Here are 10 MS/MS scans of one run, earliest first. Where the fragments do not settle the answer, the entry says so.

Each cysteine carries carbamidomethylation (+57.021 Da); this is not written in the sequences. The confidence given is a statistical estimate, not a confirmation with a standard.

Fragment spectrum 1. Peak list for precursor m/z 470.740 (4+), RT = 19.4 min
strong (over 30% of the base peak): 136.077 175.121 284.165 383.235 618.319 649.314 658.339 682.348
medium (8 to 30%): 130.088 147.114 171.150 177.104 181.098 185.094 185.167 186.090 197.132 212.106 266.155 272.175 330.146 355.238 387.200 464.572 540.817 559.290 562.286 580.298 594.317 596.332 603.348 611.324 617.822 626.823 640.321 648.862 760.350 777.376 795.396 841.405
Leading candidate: SPVVPNYDNVHPNYHK [fairly high, 90%]
Calculated mass: 1878.9013 Da | Share of listed intensity explained: 33% | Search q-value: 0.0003
Ion assignments: 147.114: y1 +K, 658.339: y5, 795.396: y6 +H, 185.094: b2 +SP, 284.165: b3 +V, 383.235: b4 +V, 130.088: y1-17, 266.155: b3-18, 355.238: a4, 136.077: immonium Y

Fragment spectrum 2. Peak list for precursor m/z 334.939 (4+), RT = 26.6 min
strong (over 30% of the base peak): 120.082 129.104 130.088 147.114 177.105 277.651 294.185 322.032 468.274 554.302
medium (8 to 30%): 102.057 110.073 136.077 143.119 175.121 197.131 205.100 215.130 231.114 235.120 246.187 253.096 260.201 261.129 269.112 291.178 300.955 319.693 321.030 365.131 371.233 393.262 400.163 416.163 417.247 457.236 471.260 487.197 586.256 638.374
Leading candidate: DHYAVLGLGHVR [high, 99%]
Calculated mass: 1335.7048 Da | Share of listed intensity explained: 21% | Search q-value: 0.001
Ion assignments: 175.121: y1 +R, 468.274: y4 +GHV, 291.178: y5^2+ +L, 638.374: y6 +G, 319.693: y6^2+, 253.096: b2 +DH, 416.163: b3 +Y, 487.197: b4 +A, 110.073: immonium H, 136.077: immonium Y

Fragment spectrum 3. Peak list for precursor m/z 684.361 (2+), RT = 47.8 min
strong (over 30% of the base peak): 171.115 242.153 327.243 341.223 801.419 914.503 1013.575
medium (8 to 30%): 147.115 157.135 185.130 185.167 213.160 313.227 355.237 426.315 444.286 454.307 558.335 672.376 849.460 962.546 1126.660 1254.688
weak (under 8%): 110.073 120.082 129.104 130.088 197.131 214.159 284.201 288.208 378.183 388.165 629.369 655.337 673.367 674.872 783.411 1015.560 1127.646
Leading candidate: GSGGFIGYAPNLSK [fairly high, 90%]
Calculated mass: 1366.6881 Da | Share of listed intensity explained: 13% | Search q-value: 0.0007
Ion assignments: 147.115: y1 +K, 558.335: y5, 629.369: y6 +A, 849.460: y8 +GY, 962.546: y9 +I, 129.104: y1-18, 130.088: y1-17, 388.165: b5-18, 120.082: immonium F

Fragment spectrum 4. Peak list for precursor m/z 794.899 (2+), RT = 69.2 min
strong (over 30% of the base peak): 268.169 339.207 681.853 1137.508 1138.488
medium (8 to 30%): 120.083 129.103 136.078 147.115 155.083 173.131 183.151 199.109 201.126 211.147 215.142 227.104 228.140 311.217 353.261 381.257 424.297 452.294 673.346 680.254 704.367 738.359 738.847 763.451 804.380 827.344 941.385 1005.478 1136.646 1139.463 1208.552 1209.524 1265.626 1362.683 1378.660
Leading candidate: LPGLAPVNFCDEEK [high, 99%]
Calculated mass: 1587.7603 Da | Share of listed intensity explained: 55% | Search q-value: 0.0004
Ion assignments: 147.115: y1 +K, 680.254: y5, 827.344: y6 +F, 941.385: y7 +N, 1137.508: y9 +PV, 1208.552: y10 +A, 1378.660: y12 +GL, 738.359: y13^2+ +P, 211.147: b2 +LP, 268.169: b3 +G, 381.257: b4 +L, 452.294: b5 +A, 129.103: y1-18, 183.151: a2, 353.261: a4, 424.297: a5, 339.207: int. PGLA, 120.083: immonium F

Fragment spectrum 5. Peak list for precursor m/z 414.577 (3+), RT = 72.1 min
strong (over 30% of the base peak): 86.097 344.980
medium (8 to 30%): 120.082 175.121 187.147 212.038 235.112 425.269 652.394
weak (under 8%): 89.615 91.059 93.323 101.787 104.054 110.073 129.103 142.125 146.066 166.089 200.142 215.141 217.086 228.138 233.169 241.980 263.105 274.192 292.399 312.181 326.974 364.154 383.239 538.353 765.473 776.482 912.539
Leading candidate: ITDFINILHR [high, 99%]
Calculated mass: 1240.6928 Da | Share of listed intensity explained: 66% | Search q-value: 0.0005
Ion assignments: 175.121: y1 +R, 312.181: y2 +H, 425.269: y3 +L, 538.353: y4 +I, 652.394: y5 +N, 765.473: y6 +I, 383.239: y6^2+, 912.539: y7 +F, 215.141: b2 +IT, 187.147: a2, 200.142: int. IN-28, 217.086: int. TD, 228.138: int. IN, 263.105: int. DF, 364.154: int. TDF, 86.097: immonium L/I, 110.073: immonium H, 120.082: immonium F

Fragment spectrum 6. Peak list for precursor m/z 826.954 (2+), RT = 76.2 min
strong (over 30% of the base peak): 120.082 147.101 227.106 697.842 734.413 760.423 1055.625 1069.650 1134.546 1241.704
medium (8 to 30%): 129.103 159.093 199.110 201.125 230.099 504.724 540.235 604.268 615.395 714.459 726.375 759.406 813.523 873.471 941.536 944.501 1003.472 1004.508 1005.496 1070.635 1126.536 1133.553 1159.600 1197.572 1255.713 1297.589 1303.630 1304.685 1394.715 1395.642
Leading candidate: ANPEWNQVVNLQIK [fairly high, 90%]
Calculated mass: 1651.8682 Da | Share of listed intensity explained: 18% | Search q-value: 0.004
Ion assignments: 714.459: y6, 813.523: y7 +V, 1055.625: y9 +NQ, 1241.704: y10 +W, 129.103: y1-18, 1134.546: b10-18, 159.093: immonium W

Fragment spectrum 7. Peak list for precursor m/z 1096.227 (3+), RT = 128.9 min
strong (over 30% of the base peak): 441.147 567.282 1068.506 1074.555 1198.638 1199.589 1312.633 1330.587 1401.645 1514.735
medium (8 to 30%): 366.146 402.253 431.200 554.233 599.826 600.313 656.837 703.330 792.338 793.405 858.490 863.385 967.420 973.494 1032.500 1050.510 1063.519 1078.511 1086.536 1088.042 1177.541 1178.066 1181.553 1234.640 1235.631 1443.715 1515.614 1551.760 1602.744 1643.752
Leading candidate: TLTSGSATFALELSTYQAMNPQDQNTLLNR at M+1 [low, 60%] or other [low, 40%]
Ion assignments: 402.253: y3 +LNR, 858.490: y7, 973.494: y8 +D, 1198.638: y10 +PQ, 599.826: y10^2+, 656.837: y11^2+ +N, 1443.715: y12 +M, 1514.735: y13 +A, 600.313: b7-18

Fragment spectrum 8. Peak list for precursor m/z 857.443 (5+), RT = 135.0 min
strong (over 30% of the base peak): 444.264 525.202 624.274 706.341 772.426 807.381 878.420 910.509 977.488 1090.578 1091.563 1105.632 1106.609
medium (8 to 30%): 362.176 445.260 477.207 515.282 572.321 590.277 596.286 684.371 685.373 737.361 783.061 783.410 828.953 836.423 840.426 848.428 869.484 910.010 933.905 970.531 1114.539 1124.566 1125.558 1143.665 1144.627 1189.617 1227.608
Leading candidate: LDLTLEIQTVGEQEN[+0.9840]GDEAPGVWMIPTSDPAANLHPAKPK [low, 40%] or other [low, 60%]
Ion assignments: 1143.665: y11, 772.426: y15^2+, 515.282: y15^3+, 828.953: y16^2+ +I, 685.373: b6, 444.264: y8-17^2+

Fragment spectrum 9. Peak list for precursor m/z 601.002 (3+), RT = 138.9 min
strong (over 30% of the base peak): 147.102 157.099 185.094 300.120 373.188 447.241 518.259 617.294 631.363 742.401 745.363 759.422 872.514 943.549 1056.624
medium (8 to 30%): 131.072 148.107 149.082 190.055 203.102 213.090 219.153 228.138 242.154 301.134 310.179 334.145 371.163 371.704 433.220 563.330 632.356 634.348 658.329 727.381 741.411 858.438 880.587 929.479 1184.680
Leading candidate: SPDAFVQLALQLAHYK [high, 98%]
Calculated mass: 1799.9570 Da | Share of listed intensity explained: 70% | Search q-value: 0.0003
Ion assignments: 310.179: y2 +YK, 447.241: y3 +H, 631.363: y5 +LA, 759.422: y6 +Q, 872.514: y7 +L, 943.549: y8 +A, 1056.624: y9 +L, 1184.680: y10 +Q, 185.094: b2 +SP, 300.120: b3 +D, 371.163: b4 +A, 617.294: b6 +FV, 745.363: b7 +Q, 858.438: b8 +L, 929.479: b9 +A, 742.401: y6-17, 371.704: y6-17^2+, 157.099: a2, 213.090: int. PD, 228.138: int. VQ, 242.154: int. QL, 301.134: int. HY, 334.145: int. DAF, 658.329: int. PDAFVQ

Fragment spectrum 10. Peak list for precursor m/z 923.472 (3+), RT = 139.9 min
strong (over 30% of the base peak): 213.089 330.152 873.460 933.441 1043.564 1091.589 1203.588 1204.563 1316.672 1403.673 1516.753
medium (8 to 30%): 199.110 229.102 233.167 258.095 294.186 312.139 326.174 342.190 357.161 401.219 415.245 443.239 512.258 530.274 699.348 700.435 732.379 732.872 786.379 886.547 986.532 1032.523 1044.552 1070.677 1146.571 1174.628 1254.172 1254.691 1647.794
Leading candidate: PCVIVSNHQSILDMMGLMEVLPER [fairly high, 90%]
Calculated mass: 2767.3529 Da | Share of listed intensity explained: 28% | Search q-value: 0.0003
Ion assignments: 401.219: y3 +PER, 873.460: y7, 986.532: y8 +L, 1043.564: y9 +G, 1174.628: y10 +M, 258.095: b2 +PC, 357.161: b3 +V, 732.379: b13^2+, 1403.673: y12-17, 1516.753: y13-17

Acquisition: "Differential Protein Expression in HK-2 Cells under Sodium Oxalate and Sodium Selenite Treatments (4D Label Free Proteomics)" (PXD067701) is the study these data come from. Sample organism: Homo sapiens. Recorded for this sample: strain: HK-2; material: cells; treatment: sodium oxalate. Digestion protease: trypsin. The instrument in this experiment was Q Exactive; ions were fragmented by HCD.